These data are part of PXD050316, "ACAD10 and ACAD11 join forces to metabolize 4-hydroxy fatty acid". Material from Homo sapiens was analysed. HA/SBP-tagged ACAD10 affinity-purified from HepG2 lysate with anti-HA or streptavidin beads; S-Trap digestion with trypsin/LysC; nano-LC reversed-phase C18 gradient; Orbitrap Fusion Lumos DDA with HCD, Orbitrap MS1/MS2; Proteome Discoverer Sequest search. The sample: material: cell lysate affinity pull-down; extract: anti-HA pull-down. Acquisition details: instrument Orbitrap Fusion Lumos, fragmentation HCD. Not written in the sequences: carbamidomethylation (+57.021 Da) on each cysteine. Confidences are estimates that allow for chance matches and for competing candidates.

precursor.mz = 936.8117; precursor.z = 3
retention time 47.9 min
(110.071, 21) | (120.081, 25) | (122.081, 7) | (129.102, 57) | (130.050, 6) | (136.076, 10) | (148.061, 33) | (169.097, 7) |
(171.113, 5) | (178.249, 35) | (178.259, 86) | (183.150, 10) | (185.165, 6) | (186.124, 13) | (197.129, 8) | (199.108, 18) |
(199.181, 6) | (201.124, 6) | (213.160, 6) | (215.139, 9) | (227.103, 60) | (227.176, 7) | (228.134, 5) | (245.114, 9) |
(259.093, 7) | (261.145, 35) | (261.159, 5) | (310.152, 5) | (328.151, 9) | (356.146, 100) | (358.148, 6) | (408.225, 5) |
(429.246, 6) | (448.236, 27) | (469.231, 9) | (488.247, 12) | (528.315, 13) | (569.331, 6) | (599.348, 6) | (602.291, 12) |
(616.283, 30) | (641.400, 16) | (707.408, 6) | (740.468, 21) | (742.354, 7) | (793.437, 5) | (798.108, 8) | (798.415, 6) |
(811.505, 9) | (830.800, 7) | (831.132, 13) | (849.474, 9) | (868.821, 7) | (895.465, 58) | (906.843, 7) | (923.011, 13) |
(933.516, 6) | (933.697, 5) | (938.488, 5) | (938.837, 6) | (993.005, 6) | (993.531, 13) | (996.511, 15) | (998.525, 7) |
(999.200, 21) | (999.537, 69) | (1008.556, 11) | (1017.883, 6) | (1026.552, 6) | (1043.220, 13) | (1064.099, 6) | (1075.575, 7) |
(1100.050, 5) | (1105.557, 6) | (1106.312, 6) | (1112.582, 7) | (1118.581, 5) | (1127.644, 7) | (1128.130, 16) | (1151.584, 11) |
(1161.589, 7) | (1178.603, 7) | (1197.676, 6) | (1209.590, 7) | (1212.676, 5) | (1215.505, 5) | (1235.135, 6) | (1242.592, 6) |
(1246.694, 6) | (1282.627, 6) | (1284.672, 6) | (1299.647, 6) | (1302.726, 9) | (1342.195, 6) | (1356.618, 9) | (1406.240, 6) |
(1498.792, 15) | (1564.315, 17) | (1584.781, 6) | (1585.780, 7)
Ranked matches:
- ILVDQSVVNSGNLLNDMTPPVNPSRE [90%]
Modified residues: none | Bonds covered: 10 of 25 | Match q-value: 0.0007 | Species: Homo sapiens
Identified fragments:
y8+	895.47
y1+	148.06
y8++	448.24
y9+	996.51
y4+	488.25
y5+	602.29
y12+	1356.62
b2+	227.18
y7+	798.42
y24-H2O++	1282.63
a2+	199.18
y11+	1242.59
y1-H2O+	130.05
b5+	569.33